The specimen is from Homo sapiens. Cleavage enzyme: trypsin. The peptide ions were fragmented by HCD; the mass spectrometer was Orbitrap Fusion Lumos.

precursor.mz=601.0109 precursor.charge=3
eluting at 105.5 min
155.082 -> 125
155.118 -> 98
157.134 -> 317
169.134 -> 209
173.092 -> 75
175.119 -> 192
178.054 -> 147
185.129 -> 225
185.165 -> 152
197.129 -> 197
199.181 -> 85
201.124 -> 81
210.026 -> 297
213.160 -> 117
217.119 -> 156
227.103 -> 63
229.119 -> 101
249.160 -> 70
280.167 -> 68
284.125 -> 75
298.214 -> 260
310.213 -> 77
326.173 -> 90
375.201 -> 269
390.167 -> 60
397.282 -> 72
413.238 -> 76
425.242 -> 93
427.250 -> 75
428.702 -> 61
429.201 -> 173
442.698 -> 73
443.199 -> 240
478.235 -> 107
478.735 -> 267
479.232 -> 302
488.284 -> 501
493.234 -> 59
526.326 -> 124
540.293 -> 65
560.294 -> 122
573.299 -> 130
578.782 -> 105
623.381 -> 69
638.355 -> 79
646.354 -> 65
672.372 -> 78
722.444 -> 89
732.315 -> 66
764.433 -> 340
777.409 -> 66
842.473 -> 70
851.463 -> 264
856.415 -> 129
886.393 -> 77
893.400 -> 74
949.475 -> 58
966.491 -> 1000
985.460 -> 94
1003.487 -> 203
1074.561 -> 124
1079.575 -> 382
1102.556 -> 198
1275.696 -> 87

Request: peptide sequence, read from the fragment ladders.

Precursor neutral mass is 1800.011 Da (m/z 601.0109, charge state 3+).

y ladder (C-terminus first), start = water + proton (19.018):
y1 175.119: +156.101 = R
y3 375.201: +200.082 = a gap that fits A + E (order open)
y4 488.284: +113.083 = L/I
y6 764.433: +276.149 = a gap that fits L/I + Y (order open)
y7 851.463: +87.030 = S
y8 966.491: +115.028 = tentatively D
y9 1079.575: +113.084 = L/I
y11 1275.696: +196.121 = a gap that fits P + V (order open)
The whole peptide (MH+) lies 525.32 above the last y ion, matching residues left unassigned

b ladder as read from the N-terminus, with a proton (1.007) as the base:
b2 185.129: +184.122 = a gap that fits A + L/I (order open)
b3 298.214: +113.085 = L/I
b4 397.282: +99.068 = V
b5 526.326: +129.044 = E
b6 623.381: +97.055 = P
b7 722.444: +99.063 = V

Reading, N- to C-terminus: [gap 184.122]LVEPVL[gap 115.028]S[gap 276.149]L[gap 200.082]R (unresolved stretches are given as masses). L is written for L/I.

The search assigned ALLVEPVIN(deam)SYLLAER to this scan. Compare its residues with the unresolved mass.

184.122: AL, 184.121 by calculation
115.028: N(deam), 115.027 by calculation
276.149: YL, 276.147 by calculation
200.082: AE, 200.080 by calculation
Calculated mass 1800.003 Da; observed 1800.011 Da.

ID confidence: 0.99
Peaks accounted for: 157.13 -> a2, 169.13 -> internal-PV-CO, 175.12 -> y1, 185.13 -> b2, 185.17 -> internal-LV-CO, 197.13 -> internal-PV, 201.12 -> internal-VE-CO, 213.16 -> internal-LV, 227.10 -> internal-EP, 229.12 -> internal-VE, 298.21 -> b3, 310.21 -> internal-PVI, 326.17 -> internal-VEP, 375.20 -> y3, 397.28 -> b4, 425.24 -> internal-VEPV, 488.28 -> y4, 526.33 -> b5, 540.29 -> y9²⁺, 623.38 -> b6, 638.36 -> y11²⁺, 722.44 -> b7, 764.43 -> y6, 851.46 -> y7, 966.49 -> y8, 1079.58 -> y9, 1275.70 -> y11